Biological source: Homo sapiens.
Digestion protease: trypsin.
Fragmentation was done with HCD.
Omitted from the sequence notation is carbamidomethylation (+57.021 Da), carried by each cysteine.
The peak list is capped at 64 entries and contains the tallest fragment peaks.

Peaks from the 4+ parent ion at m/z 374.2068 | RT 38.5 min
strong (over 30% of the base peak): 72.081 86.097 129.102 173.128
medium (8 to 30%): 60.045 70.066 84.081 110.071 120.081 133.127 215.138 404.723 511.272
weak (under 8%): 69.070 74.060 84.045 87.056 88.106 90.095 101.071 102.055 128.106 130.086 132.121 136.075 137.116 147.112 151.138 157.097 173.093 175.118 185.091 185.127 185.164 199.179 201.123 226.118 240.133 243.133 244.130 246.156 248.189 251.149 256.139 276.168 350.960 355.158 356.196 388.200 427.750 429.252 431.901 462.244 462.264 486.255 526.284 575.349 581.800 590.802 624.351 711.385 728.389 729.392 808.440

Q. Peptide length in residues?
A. Residues: 13.

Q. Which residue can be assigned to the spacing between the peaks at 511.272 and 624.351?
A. Gap 113.079: leucine or isoleucine (L/I), residue mass 113.084.

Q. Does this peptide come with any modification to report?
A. No reportable modification.

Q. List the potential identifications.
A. SILEKDPSIHQAR
Conf.: 99%

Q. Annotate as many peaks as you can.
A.
| m/z | ion |
|---|---|
| 60.05 | a1 |
| 70.07 | Imm-P |
| 84.05 | Imm-E-H2O |
| 84.08 | Imm-K-NH3 |
| 86.10 | Imm-L/I |
| 101.07 | Imm-Q |
| 102.06 | Imm-E |
| 110.07 | Imm-H |
| 157.10 | internal PS-CO |
| 173.13 | a2 |
| 175.12 | y1 |
| 185.09 | internal PS |
| 201.12 | b2 |
| 215.14 | internal LE-CO |
| 243.13 | internal LE |
| 244.13 | internal KD |
| 246.16 | y2 |
| 251.15 | internal IH |
| 256.14 | y4++ |
| 356.20 | y6++ |
| 404.72 | y7++ |
| 431.90 | y11+++ |
| 486.26 | internal LEKD |
| 511.27 | y4 |
| 526.28 | y9++ |
| 581.80 | y10-H2O++ |
| 590.80 | y10++ |
| 624.35 | y5 |
| 711.39 | y6 |
| 808.44 | y7 |

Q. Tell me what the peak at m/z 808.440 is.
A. m/z: 808.440 | Ion: y7 | Description: the last 7 residues (PSIHQAR), charge 1+

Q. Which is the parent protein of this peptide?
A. Tetratricopeptide repeat protein 1 (TTC1, Q99614), residues 214 to 226.